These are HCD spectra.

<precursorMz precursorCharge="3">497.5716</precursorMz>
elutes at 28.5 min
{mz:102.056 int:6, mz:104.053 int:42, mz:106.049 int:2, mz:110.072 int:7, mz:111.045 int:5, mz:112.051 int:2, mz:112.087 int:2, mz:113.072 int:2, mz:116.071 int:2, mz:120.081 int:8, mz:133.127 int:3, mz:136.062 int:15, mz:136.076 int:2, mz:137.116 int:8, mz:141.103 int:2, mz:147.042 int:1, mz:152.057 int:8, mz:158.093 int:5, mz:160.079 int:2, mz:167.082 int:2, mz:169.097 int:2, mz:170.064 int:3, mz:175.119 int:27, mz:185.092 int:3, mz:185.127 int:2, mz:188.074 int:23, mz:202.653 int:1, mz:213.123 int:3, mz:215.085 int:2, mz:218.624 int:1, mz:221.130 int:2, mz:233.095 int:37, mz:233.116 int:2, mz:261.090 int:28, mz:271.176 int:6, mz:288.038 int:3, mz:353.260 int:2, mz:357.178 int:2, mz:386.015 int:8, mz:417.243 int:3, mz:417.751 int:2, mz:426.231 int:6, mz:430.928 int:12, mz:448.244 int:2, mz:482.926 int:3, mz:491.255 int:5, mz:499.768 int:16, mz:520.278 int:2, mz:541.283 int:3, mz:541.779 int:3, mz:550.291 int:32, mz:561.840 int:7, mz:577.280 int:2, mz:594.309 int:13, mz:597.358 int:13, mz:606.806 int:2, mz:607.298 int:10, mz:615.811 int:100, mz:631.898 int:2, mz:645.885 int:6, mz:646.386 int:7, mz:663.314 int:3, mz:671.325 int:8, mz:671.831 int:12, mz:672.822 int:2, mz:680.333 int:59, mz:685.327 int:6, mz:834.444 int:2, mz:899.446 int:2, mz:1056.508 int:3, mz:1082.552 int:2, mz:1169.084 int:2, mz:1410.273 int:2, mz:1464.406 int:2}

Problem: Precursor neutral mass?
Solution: A neutral mass of 1489.693 Da follows from (m/z − 1.00728) × 3.

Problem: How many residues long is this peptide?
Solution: It contains 12 residues.

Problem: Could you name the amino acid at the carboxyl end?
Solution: Arginine (R).

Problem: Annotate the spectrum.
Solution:
175.119 y1 +R
594.309 y5
426.231 y7++ +TR
499.768 y8++ +F
550.291 y9++ +T
615.811 y10++ +M
680.333 y11++ +E
261.090 b2 +ME
158.093 y1-NH3
577.280 y5-NH3
491.255 y8-NH3++
1082.552 y9-NH3
541.283 y9-H2O++
541.779 y9-NH3++
606.806 y10-H2O++
607.298 y10-NH3++
671.325 y11-H2O++
233.095 a2
141.103 int. PA-CO
169.097 int. PA
102.056 imm(E)
104.053 imm(M)
110.072 imm(H)
112.087 imm(R-NH3)
120.081 imm(F)
671.831 y11-H2O++ iso1

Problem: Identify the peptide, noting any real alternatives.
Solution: MEMTFTRPANHR 99%

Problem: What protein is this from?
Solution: 26S proteasome non-ATPase regulatory subunit 13 (PSMD13, Q9UNM6), residues 278 to 289.

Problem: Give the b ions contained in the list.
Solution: b2.

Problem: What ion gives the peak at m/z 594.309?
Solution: The peak at m/z 594.309 belongs to y5, i.e. the last 5 residues (PANHR), charge 1+.

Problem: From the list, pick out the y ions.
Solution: y1, y5, y7, y8, y9, y10 and y11.